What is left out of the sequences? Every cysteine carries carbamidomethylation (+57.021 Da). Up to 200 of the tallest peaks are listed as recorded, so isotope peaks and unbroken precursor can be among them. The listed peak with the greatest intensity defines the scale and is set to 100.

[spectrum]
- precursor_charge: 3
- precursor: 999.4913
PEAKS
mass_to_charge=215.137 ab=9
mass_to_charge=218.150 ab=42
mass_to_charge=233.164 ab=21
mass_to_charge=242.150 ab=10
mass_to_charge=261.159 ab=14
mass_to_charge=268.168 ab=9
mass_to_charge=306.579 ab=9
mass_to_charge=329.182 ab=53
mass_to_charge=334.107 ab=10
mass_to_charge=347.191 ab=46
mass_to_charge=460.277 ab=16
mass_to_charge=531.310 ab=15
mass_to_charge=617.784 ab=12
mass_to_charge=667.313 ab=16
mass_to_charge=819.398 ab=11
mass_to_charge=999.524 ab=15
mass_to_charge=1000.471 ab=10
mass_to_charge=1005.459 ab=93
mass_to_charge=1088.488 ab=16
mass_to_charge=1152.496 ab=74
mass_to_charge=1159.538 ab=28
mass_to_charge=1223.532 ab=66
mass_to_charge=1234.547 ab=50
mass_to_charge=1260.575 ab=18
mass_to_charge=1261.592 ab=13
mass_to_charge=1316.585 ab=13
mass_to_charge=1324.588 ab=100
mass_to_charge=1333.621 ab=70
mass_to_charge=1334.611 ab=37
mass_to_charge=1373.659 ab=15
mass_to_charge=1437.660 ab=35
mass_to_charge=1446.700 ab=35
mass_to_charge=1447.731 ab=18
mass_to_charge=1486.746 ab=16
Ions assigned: 218.15 is y2; 347.19 is y3; 460.28 is y4; 531.31 is y5; 819.40 is y7; 1005.46 is y9; 1152.50 is y10; 1223.53 is y11; 1324.59 is y12; 1437.66 is y13; 261.16 is b2; 1234.55 is b10; 617.78 is b10^2; 1333.62 is b11; 667.31 is b11^2; 1446.70 is b12; 329.18 is y3-H2O; 1159.54 is y11-CH4SO; 1373.66 is y13-CH4SO; 1486.75 is y14-CH4SO; 1316.59 is b11-NH3; 1260.58 is b22-NH3^2; 233.16 is a2; 215.14 is int(LT); 334.11 is int(M(ox)GE)
Proposed peptides:
1. LFQEEEKDTNVIILTAM(ox)GEQCAIEAK | 0.99
Calculated monoisotopic mass: 2995.4518 Da; Precursor error: +0.1 ppm; Bond coverage: 14 of 25; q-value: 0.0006; Protein: Eukaryotic translation initiation factor 5A (BJF96_g2494, A0A2J8CAU8); Taxon: Verticillium dahliae; Residues the ladder does not order: L1-F2, Q3-N10, G18-E19, Q20-C21, A25-K26

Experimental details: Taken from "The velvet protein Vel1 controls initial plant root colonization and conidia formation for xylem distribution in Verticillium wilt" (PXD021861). The biological material was derived from Verticillium dahliae JR2. Experimental condition: strain: JR2; material: mycelium; medium: potato dextrose medium; time: 72 h growth; extract: GFP-Trap affinity pull-down. Proteolytic enzyme: trypsin. The experiment used Q Exactive HF as its mass spectrometer. These are deconvoluted peaks, so an ion of higher charge, the precursor included, can appear at its 1+ m/z.